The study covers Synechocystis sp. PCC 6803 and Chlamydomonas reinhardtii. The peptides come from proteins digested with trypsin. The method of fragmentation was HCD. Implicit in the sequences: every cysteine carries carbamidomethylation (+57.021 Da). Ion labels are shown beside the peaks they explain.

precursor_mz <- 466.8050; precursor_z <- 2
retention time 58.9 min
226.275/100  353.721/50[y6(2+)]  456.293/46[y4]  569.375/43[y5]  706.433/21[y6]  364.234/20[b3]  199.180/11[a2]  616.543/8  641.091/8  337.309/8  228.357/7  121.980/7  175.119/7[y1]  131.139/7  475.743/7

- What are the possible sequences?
  LIHLALPR (almost certain)